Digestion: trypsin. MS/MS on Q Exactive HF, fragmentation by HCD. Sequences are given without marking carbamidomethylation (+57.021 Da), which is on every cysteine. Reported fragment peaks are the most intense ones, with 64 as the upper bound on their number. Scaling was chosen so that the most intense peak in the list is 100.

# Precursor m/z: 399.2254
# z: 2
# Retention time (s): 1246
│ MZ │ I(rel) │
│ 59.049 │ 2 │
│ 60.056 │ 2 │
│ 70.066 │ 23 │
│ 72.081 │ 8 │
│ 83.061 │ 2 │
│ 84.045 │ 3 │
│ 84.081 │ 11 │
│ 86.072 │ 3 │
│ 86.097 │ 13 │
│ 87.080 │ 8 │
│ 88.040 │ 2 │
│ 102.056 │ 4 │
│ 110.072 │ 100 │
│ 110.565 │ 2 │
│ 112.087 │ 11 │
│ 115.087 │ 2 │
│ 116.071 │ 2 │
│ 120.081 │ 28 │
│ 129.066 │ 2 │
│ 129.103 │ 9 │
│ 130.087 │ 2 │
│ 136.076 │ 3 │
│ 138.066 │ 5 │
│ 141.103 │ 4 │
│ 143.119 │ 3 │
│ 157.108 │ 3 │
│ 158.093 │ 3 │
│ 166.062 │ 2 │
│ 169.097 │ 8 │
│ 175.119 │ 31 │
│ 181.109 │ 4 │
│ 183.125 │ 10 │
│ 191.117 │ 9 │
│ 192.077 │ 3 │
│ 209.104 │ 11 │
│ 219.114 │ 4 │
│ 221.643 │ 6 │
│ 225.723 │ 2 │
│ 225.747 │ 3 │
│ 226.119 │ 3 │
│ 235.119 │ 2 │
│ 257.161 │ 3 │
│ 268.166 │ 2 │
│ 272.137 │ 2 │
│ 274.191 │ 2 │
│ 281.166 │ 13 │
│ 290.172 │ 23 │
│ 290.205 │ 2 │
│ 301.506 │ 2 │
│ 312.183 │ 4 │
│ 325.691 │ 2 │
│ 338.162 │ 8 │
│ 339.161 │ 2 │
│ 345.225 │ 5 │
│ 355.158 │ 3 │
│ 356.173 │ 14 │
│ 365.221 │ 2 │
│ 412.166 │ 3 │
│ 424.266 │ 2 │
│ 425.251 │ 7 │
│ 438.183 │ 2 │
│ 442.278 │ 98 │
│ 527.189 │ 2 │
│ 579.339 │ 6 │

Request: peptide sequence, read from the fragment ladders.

The 2+ precursor at m/z 399.2254 corresponds to a neutral mass of 796.436 Da.

y ions, from the C-terminus, starting at water plus a proton (19.018):
y1 175.119: +156.101 = R
y2 274.191: +99.072 = V
y3 345.225: +71.034 = A
y4 442.278: +97.053 = P
y5 579.339: +137.061 = H
From the last y ion up to MH+: 218.10 = possibly A + F

The b-ion series, read from the N-terminus, with a start of 1.007 (one proton):
b2 219.114: +218.107 = possibly A + F
b3 356.173: +137.059 = H

What the steps support is [218.107]HPAVR; they leave the rest open.

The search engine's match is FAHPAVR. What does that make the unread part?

The gap of 218.107 is FA, calculated 218.106.
Peptide mass: 796.434 Da (calculated).

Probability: 0.99
Interpreted peaks:
- y1, 175.12
- y2, 274.19
- y3, 345.23
- y4, 442.28
- y4^2, 221.64
- y5, 579.34
- y5^2, 290.17
- y6^2, 325.69
- b2, 219.11
- b3, 356.17
- y1-H2O, 157.11
- y1-NH3, 158.09
- y2-NH3, 257.16
- y4-H2O, 424.27
- y4-NH3, 425.25
- b3-H2O, 338.16
- a2, 191.12
- internal PA-CO, 141.10
- internal PA, 169.10
- internal AH-CO, 181.11
- internal AH, 209.10
- internal HP, 235.12
- internal PAV, 268.17
- immonium P, 70.07
- immonium V, 72.08
- immonium H, 110.07
- immonium R-NH3, 112.09
- immonium F, 120.08